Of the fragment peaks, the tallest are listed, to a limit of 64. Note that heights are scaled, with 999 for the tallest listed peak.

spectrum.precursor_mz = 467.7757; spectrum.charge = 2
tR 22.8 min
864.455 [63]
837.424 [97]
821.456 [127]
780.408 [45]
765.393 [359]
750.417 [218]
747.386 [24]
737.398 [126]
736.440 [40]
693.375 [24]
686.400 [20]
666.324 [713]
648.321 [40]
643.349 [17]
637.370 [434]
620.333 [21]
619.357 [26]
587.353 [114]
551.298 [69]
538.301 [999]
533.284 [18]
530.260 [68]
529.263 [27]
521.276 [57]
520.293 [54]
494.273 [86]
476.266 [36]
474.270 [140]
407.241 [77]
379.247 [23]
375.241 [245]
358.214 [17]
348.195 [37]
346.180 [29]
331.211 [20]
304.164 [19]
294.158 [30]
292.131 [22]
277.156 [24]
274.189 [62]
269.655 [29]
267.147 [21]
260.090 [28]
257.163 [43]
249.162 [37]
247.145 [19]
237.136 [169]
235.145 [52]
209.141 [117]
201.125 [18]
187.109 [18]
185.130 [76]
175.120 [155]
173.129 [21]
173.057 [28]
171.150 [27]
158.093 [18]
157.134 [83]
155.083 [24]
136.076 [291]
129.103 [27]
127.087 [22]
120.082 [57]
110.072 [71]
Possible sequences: {"IAYLVAER": "almost certain"}
Mods: none
Bond coverage: 6 of 7
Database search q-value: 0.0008
Protein match: Cytidine deaminase (C3Y92_17595, A0A4P6HU03)
Neutral mass: 933.537 Da
Residues whose order the peaks leave open: V5-A6
Peak annotations: imm Y (136.076); a_2 (157.134); y_1-17 (158.093); y_1 (175.120); b_2 (185.130); y_2 (304.164); b_3 (348.195); y_4 (474.270); y_5 (587.353); y_6 (750.417); y_7 (821.456)
Probably co-isolated: HVGLSGDVVYTVR/3 at m/z 467.92, with b_2 (237.136); y_2 (274.189); b_3 (294.158); b_4 (407.241); b_5 (494.273); y_4 (538.301); b_6 (551.298); y_5 (637.370); b_7 (666.324); y_6 (736.440); b_8 (765.393)

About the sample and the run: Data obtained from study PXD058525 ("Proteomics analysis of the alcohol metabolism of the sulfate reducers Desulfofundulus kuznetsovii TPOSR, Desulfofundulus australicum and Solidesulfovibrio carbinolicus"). Sample details: material: cells; genotype: wild type; treatment: electron donor: methanol; dose: 20 mM; medium: sulfate basal medium with cobalt and vitamin B12; time: mid-exponential phase. Protein digestion was performed with trypsin. Fragmentation: HCD; instrument: Orbitrap Exploris 480.